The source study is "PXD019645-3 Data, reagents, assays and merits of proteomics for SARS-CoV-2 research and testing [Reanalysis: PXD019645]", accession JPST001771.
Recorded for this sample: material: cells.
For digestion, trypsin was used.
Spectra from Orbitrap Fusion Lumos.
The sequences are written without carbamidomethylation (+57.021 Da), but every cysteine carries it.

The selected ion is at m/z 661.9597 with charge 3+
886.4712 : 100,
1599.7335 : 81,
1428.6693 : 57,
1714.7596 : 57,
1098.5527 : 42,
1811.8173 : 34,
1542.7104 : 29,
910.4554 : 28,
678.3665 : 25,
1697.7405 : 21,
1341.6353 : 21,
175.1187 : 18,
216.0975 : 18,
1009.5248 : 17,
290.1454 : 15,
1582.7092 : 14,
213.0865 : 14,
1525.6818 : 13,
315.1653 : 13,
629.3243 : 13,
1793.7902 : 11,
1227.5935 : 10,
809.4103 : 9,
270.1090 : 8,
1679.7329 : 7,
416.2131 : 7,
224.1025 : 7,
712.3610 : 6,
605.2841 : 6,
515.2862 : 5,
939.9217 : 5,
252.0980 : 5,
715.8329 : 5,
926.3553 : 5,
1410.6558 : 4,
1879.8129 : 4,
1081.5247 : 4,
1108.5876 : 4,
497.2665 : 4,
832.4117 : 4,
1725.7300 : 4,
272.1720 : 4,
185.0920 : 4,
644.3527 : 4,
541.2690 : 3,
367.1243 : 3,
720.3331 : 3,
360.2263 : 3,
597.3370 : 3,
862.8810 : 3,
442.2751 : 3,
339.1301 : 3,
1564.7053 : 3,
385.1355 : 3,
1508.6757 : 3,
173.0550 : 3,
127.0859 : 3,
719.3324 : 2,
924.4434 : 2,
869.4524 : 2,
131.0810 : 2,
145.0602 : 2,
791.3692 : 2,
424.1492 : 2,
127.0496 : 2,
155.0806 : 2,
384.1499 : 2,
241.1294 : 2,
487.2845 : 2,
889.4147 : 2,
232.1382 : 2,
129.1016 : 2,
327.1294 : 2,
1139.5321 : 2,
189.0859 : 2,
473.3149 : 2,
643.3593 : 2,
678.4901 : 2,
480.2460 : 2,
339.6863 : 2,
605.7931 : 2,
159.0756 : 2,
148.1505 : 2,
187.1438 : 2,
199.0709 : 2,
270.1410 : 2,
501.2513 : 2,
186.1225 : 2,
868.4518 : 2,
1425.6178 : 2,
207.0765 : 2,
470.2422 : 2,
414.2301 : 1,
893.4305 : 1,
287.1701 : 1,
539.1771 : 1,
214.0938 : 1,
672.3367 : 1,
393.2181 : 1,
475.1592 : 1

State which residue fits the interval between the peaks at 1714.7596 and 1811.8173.
A difference of 97.0577 is observed; it matches proline (P), residue mass 97.0528.

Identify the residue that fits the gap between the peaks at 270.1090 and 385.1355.
A residue mass of 115.0269, that of aspartate (D), matches the observed gap of 115.0265.

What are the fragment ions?
127.09 int GP-CO; 145.06 a2; 155.08 int GP; 173.06 b2; 175.12 y1; 185.09 int PD-CO; 213.09 int PD; 252.10 b3-H2O; 270.11 b3; 290.15 y2; 315.17 y5^2+; 327.13 int GPDG; 367.12 b4-H2O; 384.15 int PDGN; 385.14 b4; 393.22 y6^2+; 424.15 b5-H2O; 501.25 y8^2+; 539.18 b6-NH3; 541.27 y9-NH3^2+; 605.79 y10-NH3^2+; 629.32 y5; 791.37 y14-H2O^2+; 869.45 y7-NH3; 886.47 y7; 1081.52 y9-NH3; 1098.55 y9; 1227.59 y10; 1341.64 y11; 1410.66 y12-H2O; 1428.67 y12; 1525.68 y13-NH3; 1542.71 y13; 1582.71 y14-NH3; 1599.73 y14; 1697.74 y15-NH3; 1714.76 y15; 1793.79 y16-H2O; 1811.82 y16

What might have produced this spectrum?
#1 DGPDGNSNEPDTRPLEDR - 99%